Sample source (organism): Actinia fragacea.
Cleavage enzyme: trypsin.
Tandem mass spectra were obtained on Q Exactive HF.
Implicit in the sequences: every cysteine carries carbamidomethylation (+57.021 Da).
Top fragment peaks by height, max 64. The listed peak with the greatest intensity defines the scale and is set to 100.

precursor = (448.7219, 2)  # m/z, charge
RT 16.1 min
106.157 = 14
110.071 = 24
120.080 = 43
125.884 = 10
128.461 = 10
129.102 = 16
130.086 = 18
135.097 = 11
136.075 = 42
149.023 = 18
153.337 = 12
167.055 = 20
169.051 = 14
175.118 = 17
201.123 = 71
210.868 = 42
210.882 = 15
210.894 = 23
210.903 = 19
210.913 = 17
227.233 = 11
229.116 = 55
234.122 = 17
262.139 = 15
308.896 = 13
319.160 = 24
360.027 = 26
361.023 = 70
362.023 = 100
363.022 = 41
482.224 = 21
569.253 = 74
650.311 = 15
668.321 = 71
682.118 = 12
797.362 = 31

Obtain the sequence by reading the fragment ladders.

Given a precursor m/z of 448.7219 and a charge of 2+, the neutral mass equals 895.429 Da.

Start at 19.018 (water plus a proton) and follow the y series from the C-terminus:
y2 262.139: +243.121 = tentatively D + K, or R + S, order unknown
y3 319.160: +57.021 = G
y4 482.224: +163.064 = Y
y5 569.253: +87.029 = S
y6 668.321: +99.068 = V
y7 797.362: +129.041 = E
From the final y ion to the whole peptide (MH+): 99.07 = V

Putting the steps together: VEVSYG[243.121]. This is not a full sequence.

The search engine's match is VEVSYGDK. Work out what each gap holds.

243.121 = DK (calculated 243.122)
The whole peptide comes to 895.429 Da, against 895.429 measured.

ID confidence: near certain
Assigned peaks:
y1-H2O: 129.102
y1-NH3: 130.086
imm(Y): 136.075
a2: 201.123
b2: 229.116
y2: 262.139
y3: 319.160
y4: 482.224
y5: 569.253
y6-H2O: 650.311
y6: 668.321
y7: 797.362